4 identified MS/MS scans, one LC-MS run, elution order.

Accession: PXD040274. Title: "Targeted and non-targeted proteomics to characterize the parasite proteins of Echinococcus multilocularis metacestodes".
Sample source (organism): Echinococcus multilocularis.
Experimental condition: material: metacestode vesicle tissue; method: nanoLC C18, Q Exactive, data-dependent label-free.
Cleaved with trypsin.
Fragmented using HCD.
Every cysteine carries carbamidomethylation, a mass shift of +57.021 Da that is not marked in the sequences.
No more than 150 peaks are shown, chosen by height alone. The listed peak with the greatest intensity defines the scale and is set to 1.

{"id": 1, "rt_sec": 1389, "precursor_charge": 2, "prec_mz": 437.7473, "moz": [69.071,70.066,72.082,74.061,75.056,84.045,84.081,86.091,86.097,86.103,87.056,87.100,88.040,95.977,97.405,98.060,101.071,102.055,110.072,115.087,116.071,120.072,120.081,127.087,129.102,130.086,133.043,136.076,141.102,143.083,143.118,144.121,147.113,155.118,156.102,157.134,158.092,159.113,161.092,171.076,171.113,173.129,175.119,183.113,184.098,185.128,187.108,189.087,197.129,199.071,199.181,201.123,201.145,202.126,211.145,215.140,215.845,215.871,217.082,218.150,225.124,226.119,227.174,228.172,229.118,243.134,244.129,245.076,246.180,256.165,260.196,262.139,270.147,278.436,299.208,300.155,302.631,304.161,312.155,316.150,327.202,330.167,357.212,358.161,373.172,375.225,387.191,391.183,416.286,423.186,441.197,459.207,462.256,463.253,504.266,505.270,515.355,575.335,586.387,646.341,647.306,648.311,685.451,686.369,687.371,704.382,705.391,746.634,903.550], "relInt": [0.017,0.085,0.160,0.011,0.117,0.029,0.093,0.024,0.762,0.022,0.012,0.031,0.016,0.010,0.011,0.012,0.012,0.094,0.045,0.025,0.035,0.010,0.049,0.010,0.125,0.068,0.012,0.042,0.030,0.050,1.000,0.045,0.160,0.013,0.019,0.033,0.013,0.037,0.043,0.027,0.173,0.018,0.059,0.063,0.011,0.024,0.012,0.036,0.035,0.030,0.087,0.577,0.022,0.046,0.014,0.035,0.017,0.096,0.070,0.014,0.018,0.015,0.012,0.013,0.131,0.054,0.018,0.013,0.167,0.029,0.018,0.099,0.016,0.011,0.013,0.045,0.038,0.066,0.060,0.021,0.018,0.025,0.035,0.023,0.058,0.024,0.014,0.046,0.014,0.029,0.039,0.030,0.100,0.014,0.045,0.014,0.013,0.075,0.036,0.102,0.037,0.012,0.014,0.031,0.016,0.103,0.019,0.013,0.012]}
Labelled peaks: 72.082 [Imm-V], 84.045 [Imm-E-H2O], 84.081 [Imm-K-NH3], 86.097 [Imm-L/I], 87.100 [Imm-L/I isotope], 102.055 [Imm-E], 129.102 [y1-H2O+], 130.086 [y1-NH3+], 143.118 [a2+], 144.121 [a2+ isotope], 147.113 [y1+], 171.113 [b2+], 173.129 [internal-LS-CO], 183.113 [internal-LS-H2O], 189.087 [internal-SE-CO], 199.071 [internal-SE-H2O], 201.123 [internal-LS], 202.126 [internal-LS isotope], 215.140 [internal-IE-CO], 217.082 [internal-SE], 225.124 [internal-IE-H2O], 228.172 [y2-H2O+], 229.118 [internal-EV], 243.134 [internal-IE], 246.180 [y2+], 300.155 [b3+], 312.155 [internal-ELS-H2O], 316.150 [internal-SEV], 330.167 [internal-ELS], 357.212 [y3-H2O+], 375.225 [y3+], 459.207 [internal-ELSE], 462.256 [y4+], 575.335 [y5+], 686.369 [y6-H2O+], 687.371 [y6-H2O+ isotope], 704.382 [y6+], 705.391 [y6+ isotope]
Candidate: GIELSEVK - 0.99
Modifications: none | Theoretical neutral mass: 873.4807 Da | Share of listed intensity explained: 68% | Order taken from the database: G1-I2

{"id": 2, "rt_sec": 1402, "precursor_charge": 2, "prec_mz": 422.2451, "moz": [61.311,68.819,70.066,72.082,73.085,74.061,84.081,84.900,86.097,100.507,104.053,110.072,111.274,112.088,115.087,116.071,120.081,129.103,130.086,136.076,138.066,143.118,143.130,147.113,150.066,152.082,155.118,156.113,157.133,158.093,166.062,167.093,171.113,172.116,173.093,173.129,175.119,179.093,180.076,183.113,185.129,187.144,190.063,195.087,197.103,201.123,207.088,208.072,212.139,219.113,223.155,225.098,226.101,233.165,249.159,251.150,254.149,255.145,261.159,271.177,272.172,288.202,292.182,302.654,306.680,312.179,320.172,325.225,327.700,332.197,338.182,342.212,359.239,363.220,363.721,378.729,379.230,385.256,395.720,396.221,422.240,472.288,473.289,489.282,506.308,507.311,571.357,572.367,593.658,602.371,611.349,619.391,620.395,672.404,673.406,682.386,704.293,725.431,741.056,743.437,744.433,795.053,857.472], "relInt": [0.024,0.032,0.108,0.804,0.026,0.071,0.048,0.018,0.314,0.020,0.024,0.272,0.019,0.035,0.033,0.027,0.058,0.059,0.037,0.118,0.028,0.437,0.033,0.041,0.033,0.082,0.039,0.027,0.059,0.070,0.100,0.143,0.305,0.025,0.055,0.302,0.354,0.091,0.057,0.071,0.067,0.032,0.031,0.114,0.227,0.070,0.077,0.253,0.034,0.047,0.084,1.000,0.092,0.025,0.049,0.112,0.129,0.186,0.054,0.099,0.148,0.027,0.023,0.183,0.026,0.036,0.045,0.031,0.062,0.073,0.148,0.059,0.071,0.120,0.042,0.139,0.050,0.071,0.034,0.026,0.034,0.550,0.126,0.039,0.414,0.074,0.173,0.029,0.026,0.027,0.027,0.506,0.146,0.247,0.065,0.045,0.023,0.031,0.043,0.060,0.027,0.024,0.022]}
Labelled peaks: 86.097 [Imm-L/I], 110.072 [Imm-H], 112.088 [Imm-R-NH3], 120.081 [Imm-F], 158.093 [y1-NH3+], 175.119 [y1+], 197.103 [a2+], 207.088 [b2-H2O+], 225.098 [b2+], 226.101 [b2+ isotope], 271.177 [y2-NH3+], 288.202 [y2+], 320.172 [b3-H2O+], 332.197 [internal-LFA], 338.182 [b3+], 342.212 [y3-NH3+], 359.239 [y3+], 378.729 [y6++], 379.230 [y6++ isotope], 489.282 [y4-NH3+], 506.308 [y4+], 507.311 [y4+ isotope], 602.371 [y5-NH3+], 619.391 [y5+], 620.395 [y5+ isotope]
Candidate: SHLFALR - 0.99
Modifications: none | Theoretical neutral mass: 842.4763 Da | Share of listed intensity explained: 39% | Order taken from the database: none
Probably co-isolated: VATVSLPR (2+, m/z 421.76): 171.113 [b2+], 272.172 [y2+], 385.256 [y3+], 472.288 [y4+], 571.357 [y5+], 672.404 [y6+], 743.437 [y7+]

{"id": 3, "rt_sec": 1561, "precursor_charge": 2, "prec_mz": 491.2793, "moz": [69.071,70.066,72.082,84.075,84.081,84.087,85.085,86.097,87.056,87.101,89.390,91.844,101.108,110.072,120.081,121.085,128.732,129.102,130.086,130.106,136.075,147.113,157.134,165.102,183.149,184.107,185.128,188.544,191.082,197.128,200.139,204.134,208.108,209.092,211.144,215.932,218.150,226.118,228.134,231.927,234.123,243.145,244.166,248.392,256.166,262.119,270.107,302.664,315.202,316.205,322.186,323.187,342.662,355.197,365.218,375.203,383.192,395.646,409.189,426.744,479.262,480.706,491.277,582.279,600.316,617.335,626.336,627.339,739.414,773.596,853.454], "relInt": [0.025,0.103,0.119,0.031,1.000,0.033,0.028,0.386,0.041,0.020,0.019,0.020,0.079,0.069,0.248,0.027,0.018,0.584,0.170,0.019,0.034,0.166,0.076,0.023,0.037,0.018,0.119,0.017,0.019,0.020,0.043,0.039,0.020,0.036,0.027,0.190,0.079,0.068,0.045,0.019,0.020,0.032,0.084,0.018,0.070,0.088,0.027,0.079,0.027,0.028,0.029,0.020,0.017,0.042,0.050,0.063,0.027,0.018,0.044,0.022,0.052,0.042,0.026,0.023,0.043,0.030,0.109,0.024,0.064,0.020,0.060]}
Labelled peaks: 84.081 [Imm-K-NH3], 85.085 [Imm-K-NH3 isotope], 86.097 [Imm-L/I], 87.056 [Imm-N], 87.101 [Imm-L/I isotope], 101.108 [a1+], 120.081 [Imm-F], 121.085 [Imm-F isotope], 129.102 [y1-H2O+], 130.086 [y1-NH3+], 130.106 [y1-H2O+ isotope], 147.113 [y1+], 200.139 [y2-H2O+], 218.150 [y2+], 226.118 [b2-NH3+], 243.145 [b2+], 365.218 [y3+], 375.203 [internal-NLF], 409.189 [internal-FNF], 479.262 [y4+], 491.277 [parent++], 600.316 [b5-NH3+], 617.335 [b5+], 626.336 [y5+], 627.339 [y5+ isotope], 739.414 [y6+], 853.454 [y7+]
Candidate: KNLFNFAK - 0.99
Modifications: none | Theoretical neutral mass: 980.5444 Da | Share of listed intensity explained: 65% | Order taken from the database: none

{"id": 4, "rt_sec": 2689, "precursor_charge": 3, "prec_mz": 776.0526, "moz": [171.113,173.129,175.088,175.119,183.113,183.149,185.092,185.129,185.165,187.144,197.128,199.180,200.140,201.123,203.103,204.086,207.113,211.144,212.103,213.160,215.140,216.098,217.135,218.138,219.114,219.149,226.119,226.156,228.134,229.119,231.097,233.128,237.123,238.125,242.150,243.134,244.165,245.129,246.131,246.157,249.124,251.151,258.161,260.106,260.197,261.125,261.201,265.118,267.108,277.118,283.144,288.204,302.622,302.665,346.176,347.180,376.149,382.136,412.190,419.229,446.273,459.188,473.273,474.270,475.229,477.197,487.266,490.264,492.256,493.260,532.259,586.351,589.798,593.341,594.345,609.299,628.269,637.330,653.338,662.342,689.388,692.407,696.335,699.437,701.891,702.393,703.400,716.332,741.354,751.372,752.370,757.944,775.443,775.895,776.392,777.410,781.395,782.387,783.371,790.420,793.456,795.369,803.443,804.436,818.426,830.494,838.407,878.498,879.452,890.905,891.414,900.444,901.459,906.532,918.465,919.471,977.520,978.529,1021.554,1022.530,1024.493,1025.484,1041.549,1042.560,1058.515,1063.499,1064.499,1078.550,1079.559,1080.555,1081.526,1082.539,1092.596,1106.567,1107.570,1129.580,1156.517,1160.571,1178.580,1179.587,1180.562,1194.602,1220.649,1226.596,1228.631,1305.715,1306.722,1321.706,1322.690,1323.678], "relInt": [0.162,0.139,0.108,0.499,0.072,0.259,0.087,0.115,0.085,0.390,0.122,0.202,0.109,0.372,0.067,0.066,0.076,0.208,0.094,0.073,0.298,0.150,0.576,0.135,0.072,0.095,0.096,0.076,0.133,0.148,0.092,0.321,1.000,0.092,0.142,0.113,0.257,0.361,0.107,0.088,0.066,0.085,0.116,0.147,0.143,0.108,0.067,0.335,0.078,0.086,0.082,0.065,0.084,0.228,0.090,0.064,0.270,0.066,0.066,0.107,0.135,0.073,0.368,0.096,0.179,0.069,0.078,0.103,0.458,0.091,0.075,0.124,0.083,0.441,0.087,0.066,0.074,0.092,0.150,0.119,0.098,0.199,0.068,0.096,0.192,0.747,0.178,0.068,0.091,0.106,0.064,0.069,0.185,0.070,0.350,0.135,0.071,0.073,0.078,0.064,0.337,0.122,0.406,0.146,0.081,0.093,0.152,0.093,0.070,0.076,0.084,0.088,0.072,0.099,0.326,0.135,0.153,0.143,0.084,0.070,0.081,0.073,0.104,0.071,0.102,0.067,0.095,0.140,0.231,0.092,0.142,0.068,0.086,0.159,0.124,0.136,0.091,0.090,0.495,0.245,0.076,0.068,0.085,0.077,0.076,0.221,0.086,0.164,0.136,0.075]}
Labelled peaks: 175.119 [y1+], 258.161 [a2+], 376.149 [internal-PYD], 419.229 [internal-TVFA], 475.229 [y4-NH3+], 477.197 [internal-PYDT], 492.256 [y4+], 493.260 [y4+ isotope], 532.259 [y9-H2O++], 589.798 [y10++], 702.393 [y6+], 703.400 [y6+ isotope], 781.395 [b7-H2O+], 782.387 [b7-NH3+], 803.443 [y7+], 918.465 [y8+], 919.471 [y8+ isotope], 1064.499 [y9-NH3+], 1081.526 [y9+], 1082.539 [y9+ isotope], 1160.571 [y10-H2O+], 1178.580 [y10+], 1179.587 [y10+ isotope]
Candidate: WVNAQTVFAMPYDTPIPGYR - 0.90
Modifications: none | Theoretical neutral mass: 2325.1252 Da | Share of listed intensity explained: 22% | Order taken from the database: W1-M10, P15-I16, P17-Y19